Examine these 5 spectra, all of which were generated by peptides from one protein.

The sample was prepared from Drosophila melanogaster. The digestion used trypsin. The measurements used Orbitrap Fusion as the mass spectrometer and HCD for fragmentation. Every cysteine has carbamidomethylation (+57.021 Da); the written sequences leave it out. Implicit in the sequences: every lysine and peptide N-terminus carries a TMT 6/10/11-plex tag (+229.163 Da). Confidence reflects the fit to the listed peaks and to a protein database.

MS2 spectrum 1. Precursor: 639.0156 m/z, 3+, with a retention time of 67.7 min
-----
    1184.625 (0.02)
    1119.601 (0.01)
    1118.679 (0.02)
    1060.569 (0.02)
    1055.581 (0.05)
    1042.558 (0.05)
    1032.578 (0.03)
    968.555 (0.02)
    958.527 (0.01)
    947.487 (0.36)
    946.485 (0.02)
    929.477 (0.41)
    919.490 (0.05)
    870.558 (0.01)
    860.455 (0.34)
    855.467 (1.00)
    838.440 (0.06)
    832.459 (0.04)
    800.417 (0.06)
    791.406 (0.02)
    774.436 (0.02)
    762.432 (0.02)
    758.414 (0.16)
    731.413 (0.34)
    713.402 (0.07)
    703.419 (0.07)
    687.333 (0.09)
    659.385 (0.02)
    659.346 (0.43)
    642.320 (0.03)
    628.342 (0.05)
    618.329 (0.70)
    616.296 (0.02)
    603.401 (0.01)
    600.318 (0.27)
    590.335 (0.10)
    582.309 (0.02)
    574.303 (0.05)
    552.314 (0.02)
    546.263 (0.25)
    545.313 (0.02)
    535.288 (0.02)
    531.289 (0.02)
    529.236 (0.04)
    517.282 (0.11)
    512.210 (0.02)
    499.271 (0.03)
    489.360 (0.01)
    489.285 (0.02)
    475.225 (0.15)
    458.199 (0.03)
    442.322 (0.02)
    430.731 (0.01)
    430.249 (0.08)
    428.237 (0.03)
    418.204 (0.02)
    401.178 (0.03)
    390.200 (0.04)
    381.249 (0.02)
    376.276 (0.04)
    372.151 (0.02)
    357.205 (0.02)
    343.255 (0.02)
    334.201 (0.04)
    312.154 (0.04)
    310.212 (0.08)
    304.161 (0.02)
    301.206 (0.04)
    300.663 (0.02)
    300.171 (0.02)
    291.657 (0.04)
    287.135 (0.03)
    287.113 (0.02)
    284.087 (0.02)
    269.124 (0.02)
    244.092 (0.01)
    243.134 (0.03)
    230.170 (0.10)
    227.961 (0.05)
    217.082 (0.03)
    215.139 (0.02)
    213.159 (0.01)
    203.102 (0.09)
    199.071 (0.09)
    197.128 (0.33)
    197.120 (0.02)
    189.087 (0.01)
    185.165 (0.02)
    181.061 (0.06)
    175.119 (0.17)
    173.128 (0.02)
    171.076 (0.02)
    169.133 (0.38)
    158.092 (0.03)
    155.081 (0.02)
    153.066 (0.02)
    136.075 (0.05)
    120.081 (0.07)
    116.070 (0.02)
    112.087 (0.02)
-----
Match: AESTIESLPVIAGNER (high)
What each peak is: 112.087 = R-NH3 immonium, 158.092 = y1-NH3, 169.133 = internal PV-CO, 171.076 = internal ST-H2O, 175.119 = y1, 185.165 = internal VI-CO, 189.087 = internal ST, 197.128 = internal PV, 199.071 = internal ES-H2O, 213.159 = internal VI, 215.139 = internal TI, 217.082 = internal ES, 230.170 = tag ion, 243.134 = internal IE, 244.092 = internal NE, 287.135 = y2-NH3, 301.206 = b1, 304.161 = y2, 310.212 = internal LPV, 372.151 = internal AGNE, 381.249 = internal PVIA, 401.178 = y3-NH3, 418.204 = y3, 428.237 = y8(2+), 430.249 = b2, 458.199 = y4-NH3, 475.225 = y4, 489.285 = a3, 499.271 = b3-H2O, 517.282 = b3, 529.236 = y5-NH3, 546.263 = y5, 552.314 = internal PVIAGN, 590.335 = a4, 600.318 = b4-H2O, 618.329 = b4, 642.320 = y6-NH3, 659.346 = y6, 703.419 = a5, 713.402 = b5-H2O, 731.413 = b5, 758.414 = y7, 832.459 = a6, 838.440 = y8-NH3, 855.467 = y8, 860.455 = b6, 919.490 = a7, 929.477 = b7-H2O, 947.487 = b7, 968.555 = y9, 1032.578 = a8, 1042.558 = b8-H2O, 1055.581 = y10, 1060.569 = b8, 1184.625 = y11

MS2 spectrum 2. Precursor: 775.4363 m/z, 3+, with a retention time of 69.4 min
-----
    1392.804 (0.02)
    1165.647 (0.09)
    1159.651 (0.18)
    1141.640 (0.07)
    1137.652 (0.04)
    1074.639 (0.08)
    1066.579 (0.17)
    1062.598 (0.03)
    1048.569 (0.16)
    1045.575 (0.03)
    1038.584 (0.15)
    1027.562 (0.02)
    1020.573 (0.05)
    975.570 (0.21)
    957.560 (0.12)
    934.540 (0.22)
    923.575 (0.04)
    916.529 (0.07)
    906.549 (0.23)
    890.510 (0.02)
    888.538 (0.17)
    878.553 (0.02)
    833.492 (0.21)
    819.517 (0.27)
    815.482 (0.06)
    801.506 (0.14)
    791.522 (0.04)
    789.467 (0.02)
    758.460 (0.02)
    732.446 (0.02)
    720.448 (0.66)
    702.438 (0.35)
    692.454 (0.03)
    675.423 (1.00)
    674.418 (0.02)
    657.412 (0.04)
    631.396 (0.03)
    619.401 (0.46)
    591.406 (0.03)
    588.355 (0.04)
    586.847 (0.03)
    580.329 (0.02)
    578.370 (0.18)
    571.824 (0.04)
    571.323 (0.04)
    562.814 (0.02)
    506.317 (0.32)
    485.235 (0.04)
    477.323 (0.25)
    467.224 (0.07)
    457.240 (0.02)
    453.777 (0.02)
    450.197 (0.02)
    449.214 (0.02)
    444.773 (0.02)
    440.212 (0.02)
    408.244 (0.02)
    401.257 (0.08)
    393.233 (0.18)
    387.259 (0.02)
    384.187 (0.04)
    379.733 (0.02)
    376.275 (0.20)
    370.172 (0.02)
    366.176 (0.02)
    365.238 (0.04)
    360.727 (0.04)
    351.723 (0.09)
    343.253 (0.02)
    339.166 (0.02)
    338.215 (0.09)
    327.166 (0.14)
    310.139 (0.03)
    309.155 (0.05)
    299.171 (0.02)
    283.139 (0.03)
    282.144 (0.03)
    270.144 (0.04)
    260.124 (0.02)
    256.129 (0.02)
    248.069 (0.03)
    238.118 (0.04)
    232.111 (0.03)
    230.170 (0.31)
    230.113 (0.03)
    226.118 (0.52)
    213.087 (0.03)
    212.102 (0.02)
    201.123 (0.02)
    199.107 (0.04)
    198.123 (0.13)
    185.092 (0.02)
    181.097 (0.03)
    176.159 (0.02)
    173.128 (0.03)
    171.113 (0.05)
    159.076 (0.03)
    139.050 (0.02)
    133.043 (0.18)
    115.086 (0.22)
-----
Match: YLLTVSCVPQTGTPTTK (high)
What each peak is: 133.043 = C(cam) immonium, 159.076 = internal TG, 171.113 = internal TP-CO, 173.128 = internal TV-CO, 181.097 = internal TP-H2O, 198.123 = internal PQ-CO, 199.107 = internal TP, 201.123 = internal TV, 212.102 = internal QT-H2O, 226.118 = internal PQ, 230.113 = internal QT, 230.170 = tag ion, 238.118 = internal GTP-H2O, 248.069 = internal SC, 256.129 = internal GTP, 260.124 = internal TGT, 309.155 = internal PQT-H2O, 327.166 = internal PQT, 338.215 = y4(2+), 365.238 = a1, 376.275 = y1, 379.733 = y5-H2O(2+), 384.187 = internal PQTG, 393.233 = b1, 408.244 = y6-H2O(2+), 477.323 = y2, 485.235 = internal PQTGT, 506.317 = b2, 571.323 = y9-H2O(2+), 571.824 = y9-H2O(2+)+i, 578.370 = y3, 580.329 = y9(2+), 591.406 = a3, 619.401 = b3, 657.412 = y4-H2O, 675.423 = y4, 692.454 = a4, 702.438 = b4-H2O, 720.448 = b4, 758.460 = y5-H2O, 791.522 = a5, 801.506 = b5-H2O, 815.482 = y6-H2O, 819.517 = b5, 833.492 = y6, 878.553 = a6, 888.538 = b6-H2O, 906.549 = b6, 916.529 = y7-H2O, 934.540 = y7, 1038.584 = a7, 1045.575 = y8-NH3, 1048.569 = b7-H2O, 1062.598 = y8, 1066.579 = b7, 1137.652 = a8, 1141.640 = y9-H2O, 1159.651 = y9, 1165.647 = b8

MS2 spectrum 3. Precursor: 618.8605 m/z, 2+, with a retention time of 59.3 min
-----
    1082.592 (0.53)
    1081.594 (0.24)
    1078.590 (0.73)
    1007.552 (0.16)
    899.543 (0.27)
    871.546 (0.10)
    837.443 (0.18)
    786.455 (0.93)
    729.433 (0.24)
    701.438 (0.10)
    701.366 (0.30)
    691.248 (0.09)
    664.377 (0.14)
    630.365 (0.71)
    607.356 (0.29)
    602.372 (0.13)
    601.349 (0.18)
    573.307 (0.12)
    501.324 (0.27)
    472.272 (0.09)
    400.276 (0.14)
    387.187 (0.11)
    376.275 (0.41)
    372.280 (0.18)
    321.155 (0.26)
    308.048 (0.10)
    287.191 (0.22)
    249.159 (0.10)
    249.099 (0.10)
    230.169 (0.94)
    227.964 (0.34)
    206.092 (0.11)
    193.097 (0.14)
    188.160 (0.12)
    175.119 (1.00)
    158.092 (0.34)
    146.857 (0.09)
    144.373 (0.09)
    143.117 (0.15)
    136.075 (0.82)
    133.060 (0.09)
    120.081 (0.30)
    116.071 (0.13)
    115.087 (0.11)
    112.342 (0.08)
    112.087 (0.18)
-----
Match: GLTEVGLYR (high)
What each peak is: 112.087 = R-NH3 immonium, 136.075 = Y immonium, 158.092 = y1-NH3, 175.119 = y1, 230.169 = tag ion, 287.191 = b1, 321.155 = y2-NH3, 372.280 = a2, 387.187 = internal TEVG, 400.276 = b2, 501.324 = b3, 602.372 = a4, 607.356 = y5, 630.365 = b4, 701.438 = a5, 729.433 = b5, 786.455 = b6, 837.443 = y7, 871.546 = a7, 899.543 = b7

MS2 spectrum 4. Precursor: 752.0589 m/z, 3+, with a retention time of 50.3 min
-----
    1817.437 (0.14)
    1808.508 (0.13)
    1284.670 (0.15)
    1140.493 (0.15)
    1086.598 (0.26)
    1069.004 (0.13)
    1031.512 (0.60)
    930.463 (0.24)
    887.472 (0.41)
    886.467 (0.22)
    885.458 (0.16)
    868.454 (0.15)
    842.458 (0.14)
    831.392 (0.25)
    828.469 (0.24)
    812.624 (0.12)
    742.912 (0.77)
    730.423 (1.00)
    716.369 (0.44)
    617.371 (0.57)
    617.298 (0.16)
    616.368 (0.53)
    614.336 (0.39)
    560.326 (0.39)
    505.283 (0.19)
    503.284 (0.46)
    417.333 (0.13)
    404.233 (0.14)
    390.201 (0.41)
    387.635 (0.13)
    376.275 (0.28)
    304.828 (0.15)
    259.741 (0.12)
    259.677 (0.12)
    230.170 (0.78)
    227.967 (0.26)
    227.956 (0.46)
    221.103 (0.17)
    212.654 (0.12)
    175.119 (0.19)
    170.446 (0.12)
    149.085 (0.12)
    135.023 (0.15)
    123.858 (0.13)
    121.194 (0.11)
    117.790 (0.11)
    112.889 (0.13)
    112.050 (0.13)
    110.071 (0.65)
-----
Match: SSVGIGVEQHTVDVGQGAER (high)
What each peak is: 110.071 = H immonium, 175.119 = y1, 230.170 = tag ion, 404.233 = b2, 560.326 = b4, 617.298 = y6, 716.369 = y7, 730.423 = b6, 831.392 = y8, 930.463 = y9, 1031.512 = y10, 1086.598 = b9

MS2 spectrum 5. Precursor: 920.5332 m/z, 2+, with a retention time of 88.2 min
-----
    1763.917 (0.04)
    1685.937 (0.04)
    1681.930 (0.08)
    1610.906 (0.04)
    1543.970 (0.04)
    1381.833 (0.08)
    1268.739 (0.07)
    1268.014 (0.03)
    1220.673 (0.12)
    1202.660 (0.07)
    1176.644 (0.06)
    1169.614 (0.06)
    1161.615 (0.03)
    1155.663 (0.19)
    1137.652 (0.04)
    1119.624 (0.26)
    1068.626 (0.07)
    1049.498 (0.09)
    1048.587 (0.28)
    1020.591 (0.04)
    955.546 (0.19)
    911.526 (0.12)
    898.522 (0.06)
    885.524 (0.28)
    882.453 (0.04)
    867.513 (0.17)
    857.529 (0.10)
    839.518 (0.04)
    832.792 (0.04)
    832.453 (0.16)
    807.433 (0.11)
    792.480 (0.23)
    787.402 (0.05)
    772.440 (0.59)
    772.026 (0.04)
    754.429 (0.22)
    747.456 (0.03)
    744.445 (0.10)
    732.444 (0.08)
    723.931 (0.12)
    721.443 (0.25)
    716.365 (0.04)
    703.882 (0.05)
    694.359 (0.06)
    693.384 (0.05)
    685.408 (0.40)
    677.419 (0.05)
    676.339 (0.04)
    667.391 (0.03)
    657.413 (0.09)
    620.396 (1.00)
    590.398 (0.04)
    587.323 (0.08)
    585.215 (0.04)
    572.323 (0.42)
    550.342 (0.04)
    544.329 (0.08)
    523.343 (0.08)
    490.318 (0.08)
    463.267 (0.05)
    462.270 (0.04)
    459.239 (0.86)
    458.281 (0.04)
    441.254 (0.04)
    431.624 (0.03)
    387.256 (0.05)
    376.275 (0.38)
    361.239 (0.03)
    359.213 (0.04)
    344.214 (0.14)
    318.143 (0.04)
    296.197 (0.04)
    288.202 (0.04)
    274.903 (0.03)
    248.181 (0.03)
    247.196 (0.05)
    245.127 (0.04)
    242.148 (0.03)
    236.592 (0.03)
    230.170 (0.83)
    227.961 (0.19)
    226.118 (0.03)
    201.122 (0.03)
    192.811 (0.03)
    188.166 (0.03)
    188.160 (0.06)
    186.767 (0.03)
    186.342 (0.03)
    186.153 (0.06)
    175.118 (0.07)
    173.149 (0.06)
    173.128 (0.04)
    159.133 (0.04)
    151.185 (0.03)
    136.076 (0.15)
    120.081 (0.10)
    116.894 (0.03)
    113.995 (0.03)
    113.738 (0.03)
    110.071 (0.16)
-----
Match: NDLLSLYATPFK (high)
What each peak is: 120.081 = F immonium, 136.076 = Y immonium, 173.128 = internal LS-CO, 201.122 = internal LS, 230.170 = tag ion, 245.127 = internal PF, 344.214 = b1, 376.275 = y1, 459.239 = b2, 523.343 = y2, 544.329 = a3, 572.323 = b3, 620.396 = y3, 657.413 = a4, 667.391 = b4-H2O, 685.408 = b4, 721.443 = y4, 744.445 = a5, 754.429 = b5-H2O, 772.440 = b5, 792.480 = y5, 857.529 = a6, 867.513 = b6-H2O, 885.524 = b6, 911.526 = parent-H2O(2+), 955.546 = y6, 1020.591 = a7, 1048.587 = b7, 1068.626 = y7, 1119.624 = b8, 1137.652 = y8-H2O, 1155.663 = y8, 1202.660 = b9-H2O, 1220.673 = b9, 1268.739 = y9, 1381.833 = y10

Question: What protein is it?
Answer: Rac GTPase-activating protein 1 (tum, Q9N9Z9).

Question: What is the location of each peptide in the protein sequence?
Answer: SSVGIGVEQHTVDVGQGAER (217-236), AESTIESLPVIAGNER (255-270), YLLTVSCVPQTGTPTTK (361-377), GLTEVGLYR (409-417), NDLLSLYATPFK (594-605).

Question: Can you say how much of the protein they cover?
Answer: 74 of 625 residues; coverage 12%.